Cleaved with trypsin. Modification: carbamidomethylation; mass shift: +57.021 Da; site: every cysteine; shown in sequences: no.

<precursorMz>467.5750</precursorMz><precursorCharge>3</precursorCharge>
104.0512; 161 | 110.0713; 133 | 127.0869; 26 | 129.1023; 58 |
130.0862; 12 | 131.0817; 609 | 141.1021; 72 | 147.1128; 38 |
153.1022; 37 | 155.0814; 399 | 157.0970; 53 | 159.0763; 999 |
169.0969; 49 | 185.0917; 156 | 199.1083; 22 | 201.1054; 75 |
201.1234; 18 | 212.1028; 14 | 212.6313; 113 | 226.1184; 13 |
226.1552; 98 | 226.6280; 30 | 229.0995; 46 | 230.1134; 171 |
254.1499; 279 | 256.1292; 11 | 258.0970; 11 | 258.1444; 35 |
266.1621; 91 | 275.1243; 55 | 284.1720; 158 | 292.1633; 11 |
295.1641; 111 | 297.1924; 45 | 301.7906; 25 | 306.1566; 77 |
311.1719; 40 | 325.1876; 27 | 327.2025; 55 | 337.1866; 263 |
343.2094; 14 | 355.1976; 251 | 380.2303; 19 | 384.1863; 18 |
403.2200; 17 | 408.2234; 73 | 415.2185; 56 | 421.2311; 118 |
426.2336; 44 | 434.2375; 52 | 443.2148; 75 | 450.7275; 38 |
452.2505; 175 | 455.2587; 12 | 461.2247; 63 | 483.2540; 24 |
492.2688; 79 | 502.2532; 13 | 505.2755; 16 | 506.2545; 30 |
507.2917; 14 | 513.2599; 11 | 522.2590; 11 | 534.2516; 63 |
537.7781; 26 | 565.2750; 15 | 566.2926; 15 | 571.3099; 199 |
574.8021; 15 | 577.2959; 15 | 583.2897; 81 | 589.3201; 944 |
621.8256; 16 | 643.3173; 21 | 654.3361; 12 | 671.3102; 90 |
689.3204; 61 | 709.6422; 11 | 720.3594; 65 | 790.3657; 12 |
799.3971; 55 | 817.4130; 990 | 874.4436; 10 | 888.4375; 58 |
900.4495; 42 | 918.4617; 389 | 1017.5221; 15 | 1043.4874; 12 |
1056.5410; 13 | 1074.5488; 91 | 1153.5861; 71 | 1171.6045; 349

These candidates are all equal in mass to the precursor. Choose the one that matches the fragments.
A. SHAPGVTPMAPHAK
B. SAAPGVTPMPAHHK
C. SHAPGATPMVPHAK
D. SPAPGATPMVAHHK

The answer is SAAPGVTPMPAHHK, option B.

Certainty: very strong, 99%
Assigned peaks:
104.0512: imm M
110.0713: imm H
127.0869: int. PG-CO
129.1023: y1-H2O
130.0862: y1-NH3
131.0817: a2
141.1021: int. AP-CO
147.1128: y1
155.0814: int. PG
157.0970: int. GV
159.0763: b2
169.0969: int. AP
199.1083: int. TP
201.1054: int. PM-CO
201.1234: int. VT
212.1028: b3-H2O
226.1184: int. APG
229.0995: int. PM
230.1134: b3
254.1499: int. PGV
258.1444: int. GVT
266.1621: y2-H2O
275.1243: int. HH
284.1720: y2
295.1641: y5++
306.1566: int. PAH
325.1876: int. APGV
355.1976: int. PGVT
384.1863: b5
403.2200: y3-H2O
421.2311: y3
443.2148: int. PAHH
450.7275: y8-H2O++
452.2505: int. PGVTP
455.2587: a6
483.2540: b6
492.2688: y4
534.2516: int. PMPAH
537.7781: y10++
566.2926: b7-H2O
577.2959: y11-H2O++
583.2897: int. PGVTPM
589.3201: y5
621.8256: y12++
671.3102: int. PMPAHH
720.3594: y6
817.4130: y7
900.4495: y8-H2O
918.4617: y8
1017.5221: y9
1056.5410: y10-H2O
1074.5488: y10
1153.5861: y11-H2O
1171.6045: y11